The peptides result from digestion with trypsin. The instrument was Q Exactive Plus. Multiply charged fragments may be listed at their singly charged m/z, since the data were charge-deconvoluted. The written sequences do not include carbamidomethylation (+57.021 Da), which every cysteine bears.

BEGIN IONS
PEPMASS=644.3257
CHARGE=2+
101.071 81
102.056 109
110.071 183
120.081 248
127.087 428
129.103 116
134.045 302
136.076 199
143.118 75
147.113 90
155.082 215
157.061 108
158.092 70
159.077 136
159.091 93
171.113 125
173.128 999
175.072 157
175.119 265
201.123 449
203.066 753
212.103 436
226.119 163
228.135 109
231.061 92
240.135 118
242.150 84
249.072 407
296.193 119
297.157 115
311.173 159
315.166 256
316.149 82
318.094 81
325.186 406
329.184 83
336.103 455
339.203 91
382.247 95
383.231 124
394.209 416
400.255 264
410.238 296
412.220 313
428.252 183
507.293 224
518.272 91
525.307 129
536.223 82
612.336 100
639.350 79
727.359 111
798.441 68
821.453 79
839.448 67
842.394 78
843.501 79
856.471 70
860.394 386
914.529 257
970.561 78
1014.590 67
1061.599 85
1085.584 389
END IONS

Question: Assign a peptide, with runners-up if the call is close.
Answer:
#1 ASVGLPNISISDD [0.99]

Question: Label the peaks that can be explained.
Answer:
- y(1), 134.05
- b(2), 159.08
- y(2)-H2O, 231.06
- b(3)-H2O, 240.14
- y(2), 249.07
- b(4)-H2O, 297.16
- b(4), 315.17
- int ISD, 316.15
- y(3)-H2O, 318.09
- int LPN, 325.19
- y(3), 336.10
- a(5), 400.26
- b(5)-H2O, 410.24
- int PNIS, 412.22
- b(5), 428.25
- b(6)-H2O, 507.29
- b(6), 525.31
- y(5), 536.22
- int PNISIS, 612.34
- b(7), 639.35
- b(9)-H2O, 821.45
- b(9), 839.45
- y(8)-H2O, 842.39
- y(8), 860.39

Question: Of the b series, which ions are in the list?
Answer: b2, b4, b5, b6, b7 and b9.

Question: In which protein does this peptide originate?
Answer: Iron-sulfur cluster carrier protein (apbC, A0A069Q6U3), residues 352 to 364; it is shared, with other genes numbering 2.

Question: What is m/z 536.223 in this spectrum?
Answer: Assignment for m/z 536.223: y(5), i.e. the last 5 residues (SISDD), charge 1+.